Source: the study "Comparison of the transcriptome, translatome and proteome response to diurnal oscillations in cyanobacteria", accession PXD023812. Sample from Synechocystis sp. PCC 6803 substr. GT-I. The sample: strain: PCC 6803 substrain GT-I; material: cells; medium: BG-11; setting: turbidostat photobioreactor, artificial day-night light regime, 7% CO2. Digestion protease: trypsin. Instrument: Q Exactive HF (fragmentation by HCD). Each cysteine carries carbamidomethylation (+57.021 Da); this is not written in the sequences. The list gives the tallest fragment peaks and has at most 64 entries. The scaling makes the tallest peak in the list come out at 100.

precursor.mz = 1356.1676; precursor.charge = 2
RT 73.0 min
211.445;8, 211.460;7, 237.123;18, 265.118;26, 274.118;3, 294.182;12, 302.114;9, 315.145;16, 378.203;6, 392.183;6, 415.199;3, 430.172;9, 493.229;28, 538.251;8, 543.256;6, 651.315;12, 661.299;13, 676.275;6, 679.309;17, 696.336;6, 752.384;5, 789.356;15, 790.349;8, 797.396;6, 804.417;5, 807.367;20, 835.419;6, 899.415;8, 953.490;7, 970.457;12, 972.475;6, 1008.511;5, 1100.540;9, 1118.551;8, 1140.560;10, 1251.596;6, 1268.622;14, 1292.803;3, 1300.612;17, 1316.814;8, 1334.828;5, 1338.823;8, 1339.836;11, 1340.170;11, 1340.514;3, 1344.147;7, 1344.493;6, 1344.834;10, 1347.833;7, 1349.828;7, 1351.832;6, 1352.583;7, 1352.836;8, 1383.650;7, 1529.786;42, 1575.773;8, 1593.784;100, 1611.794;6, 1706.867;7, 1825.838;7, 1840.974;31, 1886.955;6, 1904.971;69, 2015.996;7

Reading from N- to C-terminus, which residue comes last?
Lysine, symbol K.

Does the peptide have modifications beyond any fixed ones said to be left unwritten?
Yes, report oxidation on M17.

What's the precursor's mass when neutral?
2710.321 Da, where the mass equals 2 times (m/z − 1.00728).

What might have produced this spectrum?
TYLDWQPTIPLDQGLAM(ox)TIEDFK (confidence 0.99)

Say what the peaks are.
a2 = 237.123 | b2 = 265.118 | internal-DW-CO = 274.118 | y2 = 294.182 | internal-DW = 302.114 | internal-WQ = 315.145 | b3 = 378.203 | y3-NH3 = 392.183 | internal-LDW = 415.199 | internal-DWQ = 430.172 | b4 = 493.229 | y4 = 538.251 | internal-LDWQ = 543.256 | a5 = 651.315 | b5-H2O = 661.299 | b5 = 679.309 | y6 = 752.384 | b6-H2O = 789.356 | y14++ = 797.396 | b6 = 807.367 | y7-CH4SO = 835.419 | y7 = 899.415 | y8 = 970.457 | y18-NH3++ = 1008.511 | b9-H2O = 1100.540 | b9 = 1118.551 | y10 = 1140.560 | y11-NH3 = 1251.596 | y11 = 1268.622 | y12 = 1383.650 | y14-CH4SO = 1529.786 | y14-H2O = 1575.773 | y14 = 1593.784 | y15 = 1706.867 | y17-CH4SO = 1840.974 | y17-H2O = 1886.955 | y17 = 1904.971 | y18-NH3 = 2015.996

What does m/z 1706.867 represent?
At m/z 1706.867 the ion is y15, which denotes the last 15 residues (IPLDQGLAMTIEDFK), charge 1+.

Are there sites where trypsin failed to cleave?
No missed cleavages.

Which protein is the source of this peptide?
UDP-glucuronate decarboxylase (rfbB, P74036), residues 301 to 323.

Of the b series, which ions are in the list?
b2, b3, b4, b5, b6 and b9.